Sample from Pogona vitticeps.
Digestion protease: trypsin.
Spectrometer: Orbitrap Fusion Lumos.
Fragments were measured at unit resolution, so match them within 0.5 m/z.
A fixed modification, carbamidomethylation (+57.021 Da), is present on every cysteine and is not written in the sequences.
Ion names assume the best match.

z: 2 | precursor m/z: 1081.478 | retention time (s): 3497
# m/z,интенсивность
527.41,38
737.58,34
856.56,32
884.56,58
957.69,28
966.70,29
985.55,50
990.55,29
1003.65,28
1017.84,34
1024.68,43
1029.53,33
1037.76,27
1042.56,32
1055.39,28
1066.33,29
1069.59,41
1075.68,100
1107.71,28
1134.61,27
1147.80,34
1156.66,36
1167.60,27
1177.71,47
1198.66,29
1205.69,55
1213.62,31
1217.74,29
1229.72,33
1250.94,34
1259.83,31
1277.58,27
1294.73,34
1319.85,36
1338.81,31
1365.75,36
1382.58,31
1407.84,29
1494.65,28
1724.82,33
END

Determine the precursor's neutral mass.
2160.941 Da, the result of (m/z minus 1.00728) times 2.

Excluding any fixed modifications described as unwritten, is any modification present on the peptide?
The answer is no.

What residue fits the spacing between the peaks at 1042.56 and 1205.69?
The observed gap, 163.13, agrees with the residue mass of tyrosine (Y), 163.06.

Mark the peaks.
1177.71 → y10
527.41 → b5
737.58 → b7
884.56 → b8
985.55 → b9
1042.56 → b10
1205.69 → b11
1365.75 → b12
1494.65 → b13
1724.82 → b15
1024.68 → b10-H2O
856.56 → a8
957.69 → a9 or y8

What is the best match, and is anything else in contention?
GIRAEPLFTGYCEDDNSAF, 99%

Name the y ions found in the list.
y10.

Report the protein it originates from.
Beta-hexosaminidase (HEXA, A0ABM5EWX1), residues 508 to 526.